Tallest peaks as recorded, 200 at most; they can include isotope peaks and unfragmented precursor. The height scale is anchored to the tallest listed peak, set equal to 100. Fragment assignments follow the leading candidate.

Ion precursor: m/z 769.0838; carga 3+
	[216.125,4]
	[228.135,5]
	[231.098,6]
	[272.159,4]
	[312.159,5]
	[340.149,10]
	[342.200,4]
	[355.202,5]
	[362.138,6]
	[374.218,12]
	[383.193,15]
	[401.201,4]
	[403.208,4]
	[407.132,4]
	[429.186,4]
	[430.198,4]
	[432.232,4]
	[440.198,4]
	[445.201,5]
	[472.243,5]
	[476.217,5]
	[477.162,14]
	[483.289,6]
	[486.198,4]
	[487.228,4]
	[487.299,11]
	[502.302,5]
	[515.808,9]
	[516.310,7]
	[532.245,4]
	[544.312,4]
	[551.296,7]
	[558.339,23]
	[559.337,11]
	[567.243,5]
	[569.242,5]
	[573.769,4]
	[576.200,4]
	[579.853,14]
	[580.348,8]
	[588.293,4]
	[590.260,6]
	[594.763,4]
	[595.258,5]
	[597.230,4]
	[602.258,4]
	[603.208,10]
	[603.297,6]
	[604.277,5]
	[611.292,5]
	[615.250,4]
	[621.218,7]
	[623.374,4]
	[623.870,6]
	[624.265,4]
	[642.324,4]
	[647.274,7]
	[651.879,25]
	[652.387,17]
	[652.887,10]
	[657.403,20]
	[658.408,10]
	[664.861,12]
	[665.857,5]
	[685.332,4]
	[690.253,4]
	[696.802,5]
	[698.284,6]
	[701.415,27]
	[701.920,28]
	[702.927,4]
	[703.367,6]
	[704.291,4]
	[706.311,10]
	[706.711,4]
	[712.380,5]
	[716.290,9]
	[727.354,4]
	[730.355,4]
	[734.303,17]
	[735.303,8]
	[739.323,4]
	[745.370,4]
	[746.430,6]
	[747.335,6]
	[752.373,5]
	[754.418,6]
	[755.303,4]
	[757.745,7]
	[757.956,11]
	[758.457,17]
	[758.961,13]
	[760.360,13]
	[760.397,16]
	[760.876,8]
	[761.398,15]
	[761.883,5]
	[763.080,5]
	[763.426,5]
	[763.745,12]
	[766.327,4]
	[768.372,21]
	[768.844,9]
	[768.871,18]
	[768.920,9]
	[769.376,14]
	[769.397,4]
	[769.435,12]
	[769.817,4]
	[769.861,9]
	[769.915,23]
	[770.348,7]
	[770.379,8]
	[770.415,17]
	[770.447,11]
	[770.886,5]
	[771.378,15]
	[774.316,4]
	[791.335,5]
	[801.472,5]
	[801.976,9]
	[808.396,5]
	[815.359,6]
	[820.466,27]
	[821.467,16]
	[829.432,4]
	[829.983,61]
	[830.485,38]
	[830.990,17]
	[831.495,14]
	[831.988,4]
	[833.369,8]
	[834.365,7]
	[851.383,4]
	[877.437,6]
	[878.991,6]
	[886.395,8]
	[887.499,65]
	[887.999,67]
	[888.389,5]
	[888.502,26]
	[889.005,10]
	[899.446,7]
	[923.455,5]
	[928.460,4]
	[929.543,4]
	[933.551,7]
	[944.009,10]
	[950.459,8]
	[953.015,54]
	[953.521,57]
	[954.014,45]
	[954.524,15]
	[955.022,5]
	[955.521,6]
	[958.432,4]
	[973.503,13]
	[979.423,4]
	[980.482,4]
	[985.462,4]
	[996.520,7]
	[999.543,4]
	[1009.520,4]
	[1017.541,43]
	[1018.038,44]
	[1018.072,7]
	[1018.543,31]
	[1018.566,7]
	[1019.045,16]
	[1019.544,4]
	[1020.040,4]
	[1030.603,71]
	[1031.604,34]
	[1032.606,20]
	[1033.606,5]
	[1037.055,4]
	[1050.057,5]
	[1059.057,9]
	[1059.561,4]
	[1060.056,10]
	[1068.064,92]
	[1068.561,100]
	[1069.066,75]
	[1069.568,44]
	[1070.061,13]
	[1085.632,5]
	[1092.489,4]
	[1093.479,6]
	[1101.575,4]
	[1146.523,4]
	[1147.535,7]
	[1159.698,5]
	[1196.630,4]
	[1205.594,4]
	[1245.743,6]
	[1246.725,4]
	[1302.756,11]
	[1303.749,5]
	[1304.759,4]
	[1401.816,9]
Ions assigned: 374.218 y3 +AQR, 487.299 y4 +L, 558.339 y5 +A, 657.403 y6 +V, 820.466 y7 +Y, 933.551 y8 +L, 1030.603 y9 +P, 515.808 y9^2+, 579.853 y10^2+ +K, 1245.743 y11 +S, 623.374 y11^2+, 1302.756 y12 +G, 651.879 y12^2+, 1401.816 y13 +V, 701.415 y13^2+, 757.956 y14^2+ +I, 801.472 y15^2+ +S, 829.983 y16^2+ +G, 887.499 y17^2+ +N(deam), 953.015 y18^2+ +M, 1017.541 y19^2+ +E, 1068.064 y20^2+ +T, 712.380 y20^3+, 272.159 b3 +AVT, 401.201 b4 +E, 532.245 b5 +M, 647.274 b6 +N(deam), 704.291 b7 +G, 1147.535 b12, 878.991 y17-17^2+, 944.009 y18-18^2+, 1059.057 y20-18^2+, 383.193 b4-18, 886.395 b9-18, 985.462 b10-18, 763.080 prec-18^3+, 231.098 TE internal, 362.138 TEM internal, 477.162 TEMN(deam) internal, 502.302 KPLY internal, 544.312 PLYVA internal, 516.310 y9^2+ isotope, 559.337 y5 isotope, 652.387 y12^2+ isotope, 652.887 y12^2+ 2nd isotope, 658.408 y6 isotope, 701.920 y13^2+ isotope, 758.457 y14^2+ isotope, 758.961 y14^2+ 2nd isotope, 801.976 y15^2+ isotope, 821.467 y7 isotope, 830.485 y16^2+ isotope, 830.990 y16^2+ 2nd isotope, 831.495 y16^2+ 3rd isotope, 887.999 y17^2+ isotope, 888.502 y17^2+ 2nd isotope, 889.005 y17^2+ 3rd isotope, 953.521 y18^2+ isotope, 1018.038 y19^2+ isotope, 1018.543 y19^2+ 2nd isotope, 1019.045 y19^2+ 3rd isotope, 1031.604 y9 isotope, 1032.606 y9 2nd isotope, 1033.606 y9 3rd isotope, 1059.561 y20-18^2+ isotope, 1068.561 y20^2+ isotope, 1069.066 y20^2+ 2nd isotope, 1069.568 y20^2+ 3rd isotope, 1303.749 y12 isotope, 1304.759 y12 2nd isotope
Leading candidate: AVTEMN(deam)GSIVGSKPLYVALAQR, firm, 99%
Calculated mass: 2304.2148 Da
Mass error: +6.4 ppm
Bond coverage: 18 of 21
Order not fixed by the main ion series: A1-V2, A20-R22

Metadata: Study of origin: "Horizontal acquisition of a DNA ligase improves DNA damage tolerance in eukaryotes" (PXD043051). The sample under study is from Adineta vaga. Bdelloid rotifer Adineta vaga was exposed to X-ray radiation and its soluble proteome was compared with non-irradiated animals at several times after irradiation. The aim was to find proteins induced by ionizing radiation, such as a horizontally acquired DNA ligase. Experimental condition: material: whole animal soluble protein extract. The proteins were cleaved with trypsin. Spectra were acquired on timsTOF Pro.